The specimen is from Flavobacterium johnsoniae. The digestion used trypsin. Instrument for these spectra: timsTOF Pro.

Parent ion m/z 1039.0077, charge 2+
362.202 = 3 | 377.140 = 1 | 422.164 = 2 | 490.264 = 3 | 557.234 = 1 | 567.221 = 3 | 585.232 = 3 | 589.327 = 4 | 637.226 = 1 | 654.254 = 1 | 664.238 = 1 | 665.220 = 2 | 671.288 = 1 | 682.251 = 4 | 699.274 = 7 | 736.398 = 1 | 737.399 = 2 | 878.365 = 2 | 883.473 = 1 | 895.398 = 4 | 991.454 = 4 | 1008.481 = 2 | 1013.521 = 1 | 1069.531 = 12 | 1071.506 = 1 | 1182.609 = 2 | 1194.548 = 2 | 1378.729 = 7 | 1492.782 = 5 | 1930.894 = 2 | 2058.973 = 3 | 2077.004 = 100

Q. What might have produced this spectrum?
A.
1. YGNSYNPVIGEFFVQNTK (firm)

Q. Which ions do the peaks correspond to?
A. {"362.202": "y_3", "422.164": "b_4", "490.264": "y_4", "557.234": "a_5", "567.221": "b_5-H2O", "585.232": "b_5", "589.327": "y_5", "682.251": "b_6-NH3", "699.274": "b_6", "736.398": "y_6", "878.365": "b_8-NH3", "883.473": "y_7", "895.398": "b_8", "991.454": "b_9-NH3", "1008.481": "b_9", "1069.531": "y_9", "1182.609": "y_10", "1194.548": "b_11", "1378.729": "y_12", "1492.782": "y_13", "1930.894": "b_17", "2077.004": "p"}

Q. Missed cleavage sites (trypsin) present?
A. Zero missed sites.

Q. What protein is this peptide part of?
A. Porin (BKM63_10750, A0A1J7CKJ1), residues 580 to 597; it is shared, with other genes numbering 1.

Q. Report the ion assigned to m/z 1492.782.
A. m/z 1492.782 represents y_13, namely the last 13 residues (NPVIGEFFVQNTK), charge 1+.

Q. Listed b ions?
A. b4, b5, b6, b8, b9, b11 and b17.